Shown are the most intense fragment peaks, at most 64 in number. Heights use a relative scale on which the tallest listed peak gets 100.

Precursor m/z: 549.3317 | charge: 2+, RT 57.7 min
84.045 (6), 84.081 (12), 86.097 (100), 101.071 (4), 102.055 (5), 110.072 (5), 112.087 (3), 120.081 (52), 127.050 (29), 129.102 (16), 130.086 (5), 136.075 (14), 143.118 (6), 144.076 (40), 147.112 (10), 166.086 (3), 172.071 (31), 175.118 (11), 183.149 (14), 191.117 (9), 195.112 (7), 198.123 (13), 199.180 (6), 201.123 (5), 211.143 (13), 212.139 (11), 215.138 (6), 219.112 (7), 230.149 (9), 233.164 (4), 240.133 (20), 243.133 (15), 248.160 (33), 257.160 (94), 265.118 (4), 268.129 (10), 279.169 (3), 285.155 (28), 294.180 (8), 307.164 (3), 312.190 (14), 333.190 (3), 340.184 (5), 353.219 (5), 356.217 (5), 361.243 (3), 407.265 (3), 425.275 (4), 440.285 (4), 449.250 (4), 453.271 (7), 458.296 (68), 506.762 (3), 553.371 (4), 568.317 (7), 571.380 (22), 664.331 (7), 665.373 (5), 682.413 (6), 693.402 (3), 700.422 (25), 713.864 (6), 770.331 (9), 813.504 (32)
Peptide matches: {"(cam)-NLIELPITK": "90%"}
Molecular formula: C50H88N12O15
Error: -0.3 ppm
Share of listed intensity explained: 70%
Bond coverage: 8 of 8
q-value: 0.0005
Protein match: Small ribosomal subunit protein uS5c (rps5, A0T0J5)
Residues: 85-93
Stretches of unproven order: none
Peak annotations: 86.10 = immonium L/I | 257.16 = a2 | 458.30 = y4 | 144.08 = a1 | 248.16 = y2 | 813.50 = y7 | 172.07 = b1 | 285.16 = b2 | 700.42 = y6 | 571.38 = y5 | 129.10 = y1-18 | 243.13 = int(IE) | 312.19 = int(PIT) | 183.15 = int(LP-28) | 211.14 = int(LP) | 84.08 = immonium K-17 | 147.11 = y1 | 268.13 = b2-17 | 230.15 = y2-18 | 294.18 = int(PIT-18) | 453.27 = int(IELP) | 682.41 = y6-18 | 215.14 = int(IT) | 84.05 = immonium E-18 | 356.22 = int(LIE) | 102.06 = immonium E | 130.09 = y1-17 | 340.18 = int(ELP) | 440.29 = y4-18 | 553.37 = y5-18 | 425.28 = int(LPIT) | 361.24 = y3

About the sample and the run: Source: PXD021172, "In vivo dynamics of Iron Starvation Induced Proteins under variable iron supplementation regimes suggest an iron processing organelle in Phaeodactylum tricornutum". Source species: Phaeodactylum tricornutum. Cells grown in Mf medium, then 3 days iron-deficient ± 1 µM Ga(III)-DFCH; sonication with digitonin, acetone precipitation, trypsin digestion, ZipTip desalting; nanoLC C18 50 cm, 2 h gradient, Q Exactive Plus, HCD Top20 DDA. Conditions of this sample: material: cells. Proteins were proteolysed with trypsin. Run on Q Exactive Plus.